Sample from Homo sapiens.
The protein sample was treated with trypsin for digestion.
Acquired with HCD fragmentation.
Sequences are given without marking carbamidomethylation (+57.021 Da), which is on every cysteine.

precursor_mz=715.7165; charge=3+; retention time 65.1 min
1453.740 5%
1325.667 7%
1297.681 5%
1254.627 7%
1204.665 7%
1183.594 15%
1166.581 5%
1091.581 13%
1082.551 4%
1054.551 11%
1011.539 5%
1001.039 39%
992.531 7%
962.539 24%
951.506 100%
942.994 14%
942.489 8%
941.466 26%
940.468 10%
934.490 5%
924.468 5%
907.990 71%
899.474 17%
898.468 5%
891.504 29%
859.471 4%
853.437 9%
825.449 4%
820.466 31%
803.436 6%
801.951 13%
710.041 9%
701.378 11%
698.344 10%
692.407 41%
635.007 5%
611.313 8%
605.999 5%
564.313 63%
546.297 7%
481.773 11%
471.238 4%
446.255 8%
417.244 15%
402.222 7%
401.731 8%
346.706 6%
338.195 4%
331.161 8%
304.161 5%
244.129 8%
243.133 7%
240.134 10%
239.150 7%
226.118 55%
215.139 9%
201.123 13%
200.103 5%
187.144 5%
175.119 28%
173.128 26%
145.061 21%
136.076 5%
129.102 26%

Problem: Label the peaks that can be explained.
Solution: y16 2+ 951.51, y15 2+ 907.99, y4 564.31, b2-H2O 226.12, y5 692.41, y17 2+ 1001.04, y6 820.47, y7 891.50, y1 175.12, b8 941.47, y8 962.54, b1 145.06, y15-NH3 2+ 899.47, y3 417.24, b10 1183.59, y16-NH3 2+ 942.99, y9 1091.58, y13 2+ 801.95, y8 2+ 481.77, b9 1054.55, internal LE-CO 215.14, p-NH3 3+ 710.04, b2 244.13, y7 2+ 446.26, b3 331.16, internal PDRLE 611.31, y6-H2O 2+ 401.73, y6-NH3 2+ 402.22, b12 1325.67, y10 1204.67, y9 2+ 546.30, b11 1254.63, internal LE 243.13, y17-NH3 2+ 992.53, y5 2+ 346.71, y6-NH3 803.44, y2 304.16, internal AQ 200.10, y14 2+ 859.47, b8 2+ 471.24, y5-NH3 2+ 338.20

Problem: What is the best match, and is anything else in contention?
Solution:
#1 [Carbamyl]-TVSPDRLELEAAQKFLER: high, 99%

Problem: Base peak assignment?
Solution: The peak at m/z 951.506 is y16 2+: the last 16 residues (SPDRLELEAAQKFLER), charge 2+.